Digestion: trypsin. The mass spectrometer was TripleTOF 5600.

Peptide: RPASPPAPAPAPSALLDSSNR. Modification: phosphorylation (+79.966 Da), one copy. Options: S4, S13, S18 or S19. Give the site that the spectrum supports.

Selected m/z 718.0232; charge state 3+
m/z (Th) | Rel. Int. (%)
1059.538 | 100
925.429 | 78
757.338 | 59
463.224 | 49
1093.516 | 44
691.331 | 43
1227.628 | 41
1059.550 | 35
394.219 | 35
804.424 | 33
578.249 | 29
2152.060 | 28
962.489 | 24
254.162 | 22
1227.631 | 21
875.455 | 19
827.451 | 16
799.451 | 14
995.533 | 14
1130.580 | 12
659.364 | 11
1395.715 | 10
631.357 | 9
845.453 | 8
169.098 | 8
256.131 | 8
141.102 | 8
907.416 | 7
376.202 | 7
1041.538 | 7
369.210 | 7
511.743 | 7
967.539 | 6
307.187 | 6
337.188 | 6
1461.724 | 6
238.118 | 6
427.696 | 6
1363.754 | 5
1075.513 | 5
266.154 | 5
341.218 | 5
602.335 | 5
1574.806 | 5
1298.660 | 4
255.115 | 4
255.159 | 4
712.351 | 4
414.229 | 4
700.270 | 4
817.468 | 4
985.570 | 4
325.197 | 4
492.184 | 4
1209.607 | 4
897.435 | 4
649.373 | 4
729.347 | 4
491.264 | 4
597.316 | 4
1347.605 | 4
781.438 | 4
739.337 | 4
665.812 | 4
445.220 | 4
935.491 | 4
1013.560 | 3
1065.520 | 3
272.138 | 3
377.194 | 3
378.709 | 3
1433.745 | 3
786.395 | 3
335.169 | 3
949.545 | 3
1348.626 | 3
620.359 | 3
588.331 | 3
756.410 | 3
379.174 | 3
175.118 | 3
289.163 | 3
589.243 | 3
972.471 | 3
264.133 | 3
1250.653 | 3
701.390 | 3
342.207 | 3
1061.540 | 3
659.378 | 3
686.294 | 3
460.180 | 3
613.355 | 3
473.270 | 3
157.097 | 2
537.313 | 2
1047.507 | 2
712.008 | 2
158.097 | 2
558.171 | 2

The peptide is RPAS(+79.97)PPAPAPAPSALLDSSNR, with the modification on S4. The evidence from b7+ at 757.338, b9+ at 925.429 and y10+ at 1059.538 fits S4 and not S13. Ion evidence (b7+ at 757.338, b9+ at 925.429 and y10+ at 1059.538) fits S4, not S18. Checked against b7+ at 757.338, b9+ at 925.429 and y10+ at 1059.538: S4 fits, no fit for S19.

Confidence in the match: 0.99
Assignments: internal PA-CO at 141.102; internal PA at 169.098; y1+ at 175.118; internal APS-H2O at 238.118; b2+ at 254.162; internal APS at 256.131; y2-NH3+ at 272.138; y2+ at 289.163; b3-H2O+ at 307.187; b3+ at 325.197; internal PAPA at 337.188; internal PSAL at 369.210; b8-H3PO4++ at 378.709; b7++ at 379.174; b4-H3PO4+ at 394.219; b9-H3PO4++ at 414.229; b8++ at 427.696; y4-H2O+ at 445.220; y4+ at 463.224; b5-H3PO4+ at 491.264; b10++ at 511.743; y5+ at 578.249; b6-H3PO4+ at 588.331; b5+ at 589.243; b7-H3PO4+ at 659.364; b14-H2O++ at 665.812; b6+ at 686.294; y6+ at 691.331; parent-H2O+++ at 712.008; parent-NH3+++ at 712.351; a7+ at 729.347; b7-H2O+ at 739.337; b8-H3PO4+ at 756.410; b7+ at 757.338; y7-H2O+ at 786.395; y7+ at 804.424; b9-H3PO4+ at 827.451; y8+ at 875.455; a9+ at 897.435; b9-H2O+ at 907.416; b9+ at 925.429; y9+ at 962.489; b11-H3PO4+ at 995.533; y10-H2O+ at 1041.538; y10+ at 1059.538; a11+ at 1065.520; b11-H2O+ at 1075.513; b11+ at 1093.516; y11+ at 1130.580; y12-H2O+ at 1209.607; y12+ at 1227.631; b14-H3PO4+ at 1250.653; y13+ at 1298.660; b14+ at 1348.626; b15-H3PO4+ at 1363.754; y14+ at 1395.715; b15+ at 1461.724; b16+ at 1574.806; parent+ at 2152.060